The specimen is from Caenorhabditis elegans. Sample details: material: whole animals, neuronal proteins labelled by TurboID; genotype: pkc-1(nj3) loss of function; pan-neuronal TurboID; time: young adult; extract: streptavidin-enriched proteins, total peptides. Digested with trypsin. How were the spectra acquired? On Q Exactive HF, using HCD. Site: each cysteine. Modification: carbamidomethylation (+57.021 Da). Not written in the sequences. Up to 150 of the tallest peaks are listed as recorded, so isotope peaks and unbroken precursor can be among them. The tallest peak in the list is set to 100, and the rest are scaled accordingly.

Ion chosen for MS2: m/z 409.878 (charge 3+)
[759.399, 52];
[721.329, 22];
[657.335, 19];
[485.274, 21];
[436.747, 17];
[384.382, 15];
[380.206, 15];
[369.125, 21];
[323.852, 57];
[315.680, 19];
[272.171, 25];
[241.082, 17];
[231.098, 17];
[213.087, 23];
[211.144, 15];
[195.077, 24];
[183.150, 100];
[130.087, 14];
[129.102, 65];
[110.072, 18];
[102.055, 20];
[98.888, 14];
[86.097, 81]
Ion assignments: 272.171 [y2 +PR] | 315.680 [y5++ +TEK] | 759.399 [y6 +E] | 380.206 [y6++] | 436.747 [y7++ +I] | 485.274 [y8++ +P] | 323.852 [y8+++] | 241.082 [b2-H2O] | 102.055 [a1] | 231.098 [a2] | 183.150 [internal PI-CO] | 211.144 [internal PI] | 86.097 [immonium L/I]
Proposed peptide: EEPIETEKPR
Conf.: firm, 99%
Modified residues: none; Theoretical neutral mass: 1226.6143 Da; Matched intensity: 66%; Bonds covered: 5 of 9; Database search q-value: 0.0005; Neutral mass: 1226.612 Da; Order not fixed by the main ion series: T6-K8, P9-R10